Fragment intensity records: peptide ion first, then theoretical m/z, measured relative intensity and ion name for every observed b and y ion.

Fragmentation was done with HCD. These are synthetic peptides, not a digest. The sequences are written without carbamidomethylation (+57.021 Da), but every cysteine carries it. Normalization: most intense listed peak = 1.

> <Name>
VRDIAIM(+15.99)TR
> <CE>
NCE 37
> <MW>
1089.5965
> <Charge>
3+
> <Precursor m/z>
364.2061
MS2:
175.119=0.32 "y1+"
186.106=0.04 "b3++"
212.105=0.01 "y3++"
256.177=0.08 "b2+"
268.647=0.01 "y4++"
276.167=0.20 "y2+"
371.204=1.00 "b3+"
423.202=0.28 "y3+"
484.288=0.36 "b4+"
536.286=0.08 "y4+"
555.325=0.42 "b5+"
607.323=0.02 "y5+"
668.409=0.02 "b6+"

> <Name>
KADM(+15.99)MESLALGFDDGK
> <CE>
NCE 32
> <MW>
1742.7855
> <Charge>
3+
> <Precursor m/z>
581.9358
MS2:
147.113=0.10 "y1+"
200.139=0.01 "b2+"
204.134=0.19 "y2+"
291.132=0.01 "y5++"
315.166=0.02 "b3+"
319.161=0.16 "y3+"
361.646=0.01 "b6++"
376.185=0.05 "y7++"
405.162=0.06 "b7++"
434.188=0.14 "y4+"
461.704=0.02 "b8++"
462.202=0.05 "b4+"
497.223=0.01 "b9++"
581.257=0.17 "y5+"
593.242=0.06 "b5+"
638.278=1.00 "y6+"
722.285=0.06 "b6+"
751.362=0.35 "y7+"
809.317=0.29 "b7+"
822.399=0.22 "y8+"
922.401=0.26 "b8+"
935.483=0.02 "y9+"
993.438=0.33 "b9+"
1022.515=0.02 "y10+"
1163.543=0.01 "b11+"

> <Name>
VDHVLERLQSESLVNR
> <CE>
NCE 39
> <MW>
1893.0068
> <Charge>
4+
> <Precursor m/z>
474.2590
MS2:
175.119=0.48 "y1+"
194.619=0.02 "y3++"
215.103=0.03 "b2+"
289.162=0.50 "y2+"
352.162=0.57 "b3+"
359.198=0.03 "y6++"
388.230=1.00 "y3+"
425.233=0.08 "b7++"
451.230=0.12 "b4+"
481.775=0.03 "b8++"
501.314=0.21 "y4+"
545.804=0.12 "b9++"
564.314=0.03 "b5+"
588.346=0.30 "y5+"
589.320=0.10 "b10++"
653.841=0.04 "b11++"
697.357=0.04 "b12++"
722.399=0.06 "y12++"
771.934=0.02 "y13++"
803.433=0.02 "b14++"
849.458=0.04 "b7+"
1306.675=0.03 "b11+"

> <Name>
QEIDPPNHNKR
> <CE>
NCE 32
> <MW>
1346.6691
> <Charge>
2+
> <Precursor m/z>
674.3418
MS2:
175.119=0.04 "y1+"
258.108=0.18 "b2+"
383.209=0.06 "y6++"
431.736=1.00 "y7++"
486.219=0.09 "b4+"
765.411=0.09 "y6+"
862.464=0.74 "y7+"

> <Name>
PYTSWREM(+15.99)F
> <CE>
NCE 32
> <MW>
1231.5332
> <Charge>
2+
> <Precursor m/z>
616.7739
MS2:
166.086=0.07 "y1+"
261.123=0.38 "b2+"
313.122=0.02 "y2+"
362.171=0.10 "b3+"
396.195=0.01 "b6++"
442.164=0.01 "y3+"
449.203=0.02 "b4+"
460.717=0.01 "b7++"
534.234=0.05 "b8++"
598.265=0.07 "y4+"
784.345=0.13 "y5+"
791.383=0.02 "b6+"
871.377=0.36 "y6+"
920.426=0.02 "b7+"
972.424=1.00 "y7+"
1135.488=0.49 "y8+"

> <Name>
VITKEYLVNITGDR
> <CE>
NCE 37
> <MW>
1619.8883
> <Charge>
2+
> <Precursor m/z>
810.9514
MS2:
175.119=0.54 "y1+"
213.160=0.38 "b2+"
314.207=0.08 "b3+"
347.167=0.08 "y3+"
442.302=0.03 "b4+"
448.215=0.20 "y4+"
561.299=0.14 "y5+"
571.345=0.17 "b5+"
654.351=0.09 "y11++"
675.342=0.44 "y6+"
704.875=0.03 "y12++"
734.408=0.08 "b6+"
774.410=0.67 "y7+"
887.495=0.55 "y8+"
1050.558=1.00 "y9+"
1179.600=0.97 "y10+"
1307.695=0.24 "y11+"
1408.743=0.37 "y12+"

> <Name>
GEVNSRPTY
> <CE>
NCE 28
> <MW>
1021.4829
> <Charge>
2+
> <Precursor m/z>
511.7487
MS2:
182.081=0.11 "y1+"
187.071=0.48 "b2+"
283.129=0.02 "y2+"
286.140=0.11 "b3+"
322.162=0.01 "b6++"
369.182=0.01 "y6++"
370.688=0.01 "b7++"
380.182=0.13 "y3+"
400.183=0.02 "b4+"
418.717=0.18 "y7++"
421.212=0.02 "b8++"
483.238=0.01 "y8++"
487.215=0.01 "b5+"
536.283=0.09 "y4+"
623.315=0.38 "y5+"
643.316=0.14 "b6+"
737.358=1.00 "y6+"
836.426=0.49 "y7+"
841.416=0.07 "b8+"

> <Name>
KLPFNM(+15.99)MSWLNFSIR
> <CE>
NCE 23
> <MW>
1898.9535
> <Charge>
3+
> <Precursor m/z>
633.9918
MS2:
175.119=0.05 "y1+"
242.186=0.14 "b2+"
288.203=0.03 "y2+"
318.677=0.05 "y5++"
374.197=0.16 "b6++"
375.235=0.26 "y3+"
439.717=0.03 "b7++"
468.259=0.11 "y7++"
483.233=0.20 "b8++"
486.307=0.03 "b4+"
511.775=0.03 "y8++"
522.303=0.31 "y4+"
576.272=0.19 "b9++"
577.295=0.06 "y9++"
600.350=0.02 "b5+"
632.815=0.24 "b10++"
636.346=1.00 "y5+"
689.836=0.08 "b11++"
707.834=0.02 "y11++"
747.386=0.06 "b6+"
749.430=0.52 "y6+"
763.370=0.05 "b12++"
829.895=0.30 "y13++"
878.426=0.09 "b7+"
935.510=0.24 "y7+"
965.458=0.21 "b8+"
1022.542=0.16 "y8+"
1151.538=0.22 "b9+"
1153.582=0.07 "y9+"
1264.622=0.06 "b10+"